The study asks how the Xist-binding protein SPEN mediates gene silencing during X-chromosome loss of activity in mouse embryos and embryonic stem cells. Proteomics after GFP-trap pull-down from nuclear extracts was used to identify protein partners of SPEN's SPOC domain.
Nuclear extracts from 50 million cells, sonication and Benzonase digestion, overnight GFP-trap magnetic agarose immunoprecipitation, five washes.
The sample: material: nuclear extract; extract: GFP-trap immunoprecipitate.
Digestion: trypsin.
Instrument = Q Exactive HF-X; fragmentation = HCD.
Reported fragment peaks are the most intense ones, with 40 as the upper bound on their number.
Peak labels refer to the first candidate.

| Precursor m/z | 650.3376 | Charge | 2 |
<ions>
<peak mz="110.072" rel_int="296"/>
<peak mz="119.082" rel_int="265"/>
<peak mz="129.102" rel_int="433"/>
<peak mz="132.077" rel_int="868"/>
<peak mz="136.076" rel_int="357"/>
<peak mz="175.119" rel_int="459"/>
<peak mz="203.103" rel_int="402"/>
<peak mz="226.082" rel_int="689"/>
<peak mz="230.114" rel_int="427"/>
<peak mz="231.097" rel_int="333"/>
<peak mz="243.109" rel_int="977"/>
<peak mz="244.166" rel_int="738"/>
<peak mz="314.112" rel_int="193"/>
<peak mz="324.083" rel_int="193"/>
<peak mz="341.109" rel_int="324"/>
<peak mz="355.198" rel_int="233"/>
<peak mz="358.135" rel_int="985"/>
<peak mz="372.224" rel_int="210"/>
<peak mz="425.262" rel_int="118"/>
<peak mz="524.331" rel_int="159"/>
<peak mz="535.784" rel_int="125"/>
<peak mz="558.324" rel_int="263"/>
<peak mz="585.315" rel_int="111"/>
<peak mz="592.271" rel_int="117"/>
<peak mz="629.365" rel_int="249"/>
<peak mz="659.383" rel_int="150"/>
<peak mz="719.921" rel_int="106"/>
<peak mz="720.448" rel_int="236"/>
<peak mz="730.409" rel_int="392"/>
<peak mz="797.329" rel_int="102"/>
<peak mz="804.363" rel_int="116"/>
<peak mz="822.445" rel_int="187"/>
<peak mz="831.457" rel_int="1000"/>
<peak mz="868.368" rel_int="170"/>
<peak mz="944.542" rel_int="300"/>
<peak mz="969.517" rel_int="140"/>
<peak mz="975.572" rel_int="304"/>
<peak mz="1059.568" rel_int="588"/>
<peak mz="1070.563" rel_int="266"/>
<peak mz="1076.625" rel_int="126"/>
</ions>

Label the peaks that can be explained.
175.119,y1 +R
659.383,y5
822.445,y6 +Y
969.517,y7 +F
1070.563,y8 +T
535.784,y8²⁺
230.114,b2 +TQ
136.076,imm. Y

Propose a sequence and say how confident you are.
TQTFYKELNR
Reliability: confident